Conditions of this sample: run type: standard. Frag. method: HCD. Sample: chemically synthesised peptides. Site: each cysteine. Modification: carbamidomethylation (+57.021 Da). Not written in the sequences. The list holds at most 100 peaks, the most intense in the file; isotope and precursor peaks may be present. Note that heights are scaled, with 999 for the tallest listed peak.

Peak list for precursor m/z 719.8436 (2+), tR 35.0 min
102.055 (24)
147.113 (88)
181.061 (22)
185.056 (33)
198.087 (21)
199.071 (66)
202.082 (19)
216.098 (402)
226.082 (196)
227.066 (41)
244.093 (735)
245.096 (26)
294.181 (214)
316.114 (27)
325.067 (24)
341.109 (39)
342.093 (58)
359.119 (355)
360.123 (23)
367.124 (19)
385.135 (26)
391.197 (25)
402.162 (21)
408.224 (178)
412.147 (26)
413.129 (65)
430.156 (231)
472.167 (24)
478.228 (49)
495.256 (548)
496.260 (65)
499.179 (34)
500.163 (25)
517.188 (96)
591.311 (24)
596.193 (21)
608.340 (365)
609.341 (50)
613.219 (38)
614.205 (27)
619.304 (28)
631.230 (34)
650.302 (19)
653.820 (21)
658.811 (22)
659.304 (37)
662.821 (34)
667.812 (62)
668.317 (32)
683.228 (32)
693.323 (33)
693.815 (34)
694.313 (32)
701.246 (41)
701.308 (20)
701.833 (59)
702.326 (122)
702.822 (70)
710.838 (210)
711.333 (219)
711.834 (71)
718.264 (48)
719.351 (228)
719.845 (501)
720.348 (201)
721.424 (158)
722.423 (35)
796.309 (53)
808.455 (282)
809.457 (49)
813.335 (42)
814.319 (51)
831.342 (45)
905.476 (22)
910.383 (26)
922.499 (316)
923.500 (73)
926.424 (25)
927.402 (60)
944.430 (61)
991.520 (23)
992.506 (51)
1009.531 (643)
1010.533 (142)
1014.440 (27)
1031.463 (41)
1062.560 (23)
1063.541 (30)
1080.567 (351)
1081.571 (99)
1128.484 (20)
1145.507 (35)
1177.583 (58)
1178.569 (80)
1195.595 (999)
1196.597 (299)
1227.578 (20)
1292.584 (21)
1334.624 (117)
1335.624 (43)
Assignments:
ion	m/z
y_1	147.113
y_2	294.181
y_3	408.224
y_4	495.256
y_5	608.340
y_7	808.455
y_8	922.499
y_9	1009.531
y_10	1080.567
y_11	1195.595
y_12++	662.821
b_2	244.093
b_3	359.119
b_4	430.156
b_5	517.188
b_6	631.230
b_8	831.342
b_9	944.430
b_10	1031.463
b_11	1145.507
b_12	1292.584
y_3-NH3	391.197
y_4-NH3	478.228
y_5-NH3	591.311
y_8-NH3	905.476
y_9-H2O	991.520
y_9-NH3	992.506
y_10-H2O	1062.560
y_10-NH3	1063.541
y_11-H2O	1177.583
y_11-NH3	1178.569
y_12-H2O++	653.820
b_2-H2O	226.082
b_2-NH3	227.066
b_3-H2O	341.109
b_3-NH3	342.093
b_4-H2O	412.147
b_4-NH3	413.129
b_5-H2O	499.179
b_5-NH3	500.163
b_6-H2O	613.219
b_6-NH3	614.205
b_8-H2O	813.335
b_8-NH3	814.319
b_9-H2O	926.424
b_9-NH3	927.402
b_10-NH3	1014.440
b_11-NH3	1128.484
a_2	216.098
a_4	402.162
precursor-H2O++	710.838
precursor-NH3++	711.333
precursor++	719.845
internal SN	202.082
internal EDA	316.114
imm. E	102.055
b_2 13C	245.096
b_3 13C	360.123
y_4 13C	496.260
y_5 13C	609.341
precursor-NH3++ 13C	711.834
precursor++ 13C	720.348
y_7 13C	809.457
y_8 13C	923.500
y_9 13C	1010.533
y_10 13C	1081.571
y_11 13C	1196.597
Rank 1: NEDASNSLISNFK 0.99
Chemical formula: C60H95N17O24; Calculated monoisotopic mass: 1437.6736 Da; Precursor error: -0.7 ppm; Explained intensity: 85%; Bonds covered: 11 of 12; Observed mass: 1437.673 Da